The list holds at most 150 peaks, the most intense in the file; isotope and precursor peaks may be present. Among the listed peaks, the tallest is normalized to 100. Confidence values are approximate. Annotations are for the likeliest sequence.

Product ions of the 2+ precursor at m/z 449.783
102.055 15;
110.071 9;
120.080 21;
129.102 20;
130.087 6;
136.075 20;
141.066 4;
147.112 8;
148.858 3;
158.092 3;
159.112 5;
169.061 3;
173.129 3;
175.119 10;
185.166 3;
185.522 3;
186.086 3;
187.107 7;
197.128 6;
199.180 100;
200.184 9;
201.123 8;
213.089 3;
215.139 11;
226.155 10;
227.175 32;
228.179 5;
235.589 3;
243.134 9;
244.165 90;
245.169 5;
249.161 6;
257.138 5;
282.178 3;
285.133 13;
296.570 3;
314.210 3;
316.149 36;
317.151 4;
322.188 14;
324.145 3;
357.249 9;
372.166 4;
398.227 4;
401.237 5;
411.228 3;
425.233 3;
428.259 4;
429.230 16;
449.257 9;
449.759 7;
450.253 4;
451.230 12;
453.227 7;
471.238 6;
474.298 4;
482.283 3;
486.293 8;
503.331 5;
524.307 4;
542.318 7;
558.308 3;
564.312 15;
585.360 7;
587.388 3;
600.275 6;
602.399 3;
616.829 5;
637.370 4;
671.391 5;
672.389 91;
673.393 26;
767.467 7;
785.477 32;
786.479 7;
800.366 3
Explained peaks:
147.112 y1 +K
244.165 y2 +P
357.249 y3 +I
486.293 y4 +E
585.360 y5 +V
672.389 y6 +S
785.477 y7 +L
227.175 b2 +IL
314.210 b3 +S
542.318 b5 +VE
129.102 y1-18
130.087 y1-17
226.155 y2-18
767.467 y7-18
524.307 b5-18
199.180 a2
159.112 int(SV-28)
173.129 int(LS-28)
187.107 int(SV)
201.123 int(LS)
215.139 int(EI-28)
243.134 int(EI)
316.149 int(SVE)
429.230 int(LSVE)
102.055 imm E
200.184 a2 iso1
228.179 b2 iso1
245.169 y2 iso1
317.151 int(SVE) iso1
673.393 y6 iso1
786.479 y7 iso1
Best match: ILSVEIPK, probability 0.99
Mods: none
Molecular formula: C42H75N9O12
Share of listed intensity explained: 69%
Bonds covered: 7 of 7
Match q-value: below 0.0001
Source protein: DNA replication complex GINS protein PSF3 (Gins3, G3I2X6)
Location: 83-90
Organism: Cricetulus griseus
Precursor neutral mass: 897.551 Da
Another precursor seems to contribute: HFSVEGQLEFR (3+), giving y1 175.119, b2 285.133, y2 322.188, b3 372.166, y3 451.230, y4 564.312, b5 600.275

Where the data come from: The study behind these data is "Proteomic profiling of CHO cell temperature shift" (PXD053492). Taxon: Cricetulus griseus. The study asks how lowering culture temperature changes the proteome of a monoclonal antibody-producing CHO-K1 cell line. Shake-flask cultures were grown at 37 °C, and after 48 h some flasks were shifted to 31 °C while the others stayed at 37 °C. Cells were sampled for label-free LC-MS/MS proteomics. Sample details: strain: CHO-K1 (monoclonal antibody producing); material: cells; medium: SFM-II; treatment: 37 °C (no shift). Digestion was done with trypsin. MS/MS on Orbitrap Eclipse, fragmentation by HCD.